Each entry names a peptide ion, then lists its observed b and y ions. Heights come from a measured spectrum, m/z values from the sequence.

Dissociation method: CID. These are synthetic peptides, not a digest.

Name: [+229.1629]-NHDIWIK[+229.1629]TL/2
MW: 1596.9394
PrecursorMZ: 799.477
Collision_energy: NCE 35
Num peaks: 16
344.2131 14 b1+
481.2720 13 b2+
504.7769 1 b6++
590.4075 34 y3+
596.2990 100 b3+
627.8740 3 y8++
683.4058 51 b7++
703.4915 26 y4+
709.3831 28 b4+
733.9296 26 b8++
889.5709 46 y5+
895.4623 21 b5+
1002.6549 80 y6+
1008.5464 22 b6+
1117.6819 23 y7+
1254.7407 17 y8+

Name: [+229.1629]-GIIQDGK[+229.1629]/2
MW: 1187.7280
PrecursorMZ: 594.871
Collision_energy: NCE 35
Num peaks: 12
287.1917 8 b1+
376.2757 8 y1+
400.2757 20 b2+
433.2972 100 y2+
513.3598 18 b3+
548.3242 13 y3+
641.4184 10 b4+
676.3827 16 y4+
756.4453 88 b5+
789.4668 21 y5+
813.4668 3 b6+
902.5508 3 y6+

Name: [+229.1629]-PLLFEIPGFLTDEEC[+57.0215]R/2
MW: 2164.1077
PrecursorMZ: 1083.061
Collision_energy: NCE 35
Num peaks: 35
327.2230 3 b1+
335.1496 5 y2+
440.3070 20 b2+
464.1922 7 y3+
535.2346 1 y8++
553.3911 34 b3+
563.7453 3 y9++
593.2348 28 y4+
612.2717 5 y10++
668.8137 8 y11++
700.4595 27 b4+
708.2617 4 y5+
733.3350 5 y12++
806.8692 8 y13++
809.3094 15 y6+
829.5021 82 b5+
863.4113 8 y14++
919.9533 12 y15++
922.3935 9 y7+
942.5862 86 b6+
1039.6389 61 b7+
1096.6604 3 b8+
1126.4834 15 y9+
1223.5361 100 y10+
1243.7288 9 b9+
1336.6201 32 y11+
1356.8129 5 b10+
1457.8606 4 b11+
1465.6627 20 y12+
1572.8875 18 b12+
1612.7312 34 y13+
1701.9301 4 b13+
1725.8153 14 y14+
1838.8993 4 y15+
1991.0033 8 b15+

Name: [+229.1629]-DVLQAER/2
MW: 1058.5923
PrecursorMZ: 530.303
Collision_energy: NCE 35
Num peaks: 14
175.1190 45 y1+
252.1323 5 y4++
304.1616 3 y2+
345.1971 71 b1+
358.2085 11 y6++
375.1987 9 y3+
444.2656 48 b2+
503.2572 12 y4+
557.3496 64 b3+
616.3413 27 y5+
685.4082 85 b4+
715.4097 83 y6+
756.4453 61 b5+
885.4879 100 b6+

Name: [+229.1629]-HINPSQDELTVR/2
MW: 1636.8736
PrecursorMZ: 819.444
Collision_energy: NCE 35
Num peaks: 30
274.1874 3 y2+
366.6980 4 y6++
367.2291 53 b1+
375.2350 3 y3+
430.7273 3 y7++
474.2433 3 y8++
480.3132 35 b2+
488.3191 27 y4+
511.2668 10 b7++
522.7697 2 y9++
575.7881 20 b8++
594.3561 69 b3+
617.3617 100 y5+
632.3302 4 b9++
636.3331 2 y11++
682.8540 4 b10++
691.4089 3 b4+
732.3887 14 y6+
778.4409 9 b5+
860.4472 4 y7+
906.4995 8 b6+
947.4792 7 y8+
1021.5264 68 b7+
1044.5320 87 y9+
1150.5690 18 b8+
1158.5750 66 y10+
1263.6531 8 b9+
1271.6591 54 y11+
1364.7008 1 b10+
1463.7692 11 b11+

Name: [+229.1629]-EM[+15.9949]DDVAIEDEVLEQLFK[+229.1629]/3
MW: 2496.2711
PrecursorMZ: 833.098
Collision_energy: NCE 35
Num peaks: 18
359.2128 7 b1+
376.2757 63 y1+
523.3442 100 y2+
553.3445 5 y7++
621.2751 2 b3+
636.4282 26 y3+
675.3793 7 y9++
764.4868 14 y4+
796.4427 14 y11++
893.5294 12 y5+
906.4076 5 b6+
939.0089 2 y14++
1006.6135 7 y6+
1019.4917 21 b7+
1148.5343 16 b8+
1392.6038 5 b10+
1491.6722 9 b11+
1604.7562 5 b12+

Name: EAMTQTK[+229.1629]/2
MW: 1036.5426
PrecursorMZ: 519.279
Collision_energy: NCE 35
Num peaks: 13
201.0870 7 b2+
332.1275 8 b3+
353.7185 12 y4++
376.2757 53 y1+
419.2387 23 y5++
433.1751 17 b4+
454.7573 4 y6++
477.3234 100 y2+
561.2337 20 b5+
605.3820 28 y3+
662.2814 15 b6+
706.4297 27 y4+
837.4702 5 y5+

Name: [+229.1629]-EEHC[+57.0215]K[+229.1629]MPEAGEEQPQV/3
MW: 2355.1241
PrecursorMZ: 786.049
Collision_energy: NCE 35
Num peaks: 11
343.1976 8 y3+
571.8051 2 b5++
625.3143 1 b3+
637.3253 4 b6++
750.3730 11 b8++
814.4023 1 b10++
878.9236 6 b11++
943.4449 12 b12++
999.4666 2 y15++
1007.4742 100 b13++
1083.4952 1 y10+